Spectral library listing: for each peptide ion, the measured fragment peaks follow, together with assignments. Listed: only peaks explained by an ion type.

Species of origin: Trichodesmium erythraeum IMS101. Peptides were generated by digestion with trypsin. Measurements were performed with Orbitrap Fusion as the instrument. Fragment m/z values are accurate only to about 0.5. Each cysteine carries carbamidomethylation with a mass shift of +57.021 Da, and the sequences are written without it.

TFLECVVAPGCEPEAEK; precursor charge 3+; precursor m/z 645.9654
    147.10|35 (y1)
    221.11|33 (a2)
    249.09|29 (b2)
    347.15|29 (y3)
    491.23|32 (b4)
    508.71|68 (y9²⁺)
    573.22|100 (y5)
    574.27|33 (y5+i)
    651.25|38 (b5)
    702.41|31 (y6)
    750.26|29 (b6)
    919.34|62 (y8)
    1016.38|84 (y9)
    1017.34|36 (y9+i)
ID confidence: 0.99

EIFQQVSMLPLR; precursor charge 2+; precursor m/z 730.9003
    175.13|20 (y1)
    215.10|34 (a2)
    243.14|16 (b2)
    368.17|17 (y3-NH3)
    372.16|8 (b3-H2O)
    385.28|42 (y3)
    386.18|12 (y3+i)
    498.30|18 (y4)
    628.29|11 (b5-H2O)
    629.37|20 (y5)
    716.33|100 (y6)
    717.37|42 (y6+i)
    815.43|66 (y7)
    816.46|26 (y7+i)
    926.46|11 (y8-NH3)
    943.52|56 (y8)
    944.45|33 (y8+i)
    1054.51|10 (y9-NH3)
    1055.51|7 (y9-NH3+i)
    1071.57|30 (y9)
    1072.56|16 (y9+i)
    1218.58|18 (y10)
    1219.62|15 (y10+i)
ID confidence: 0.99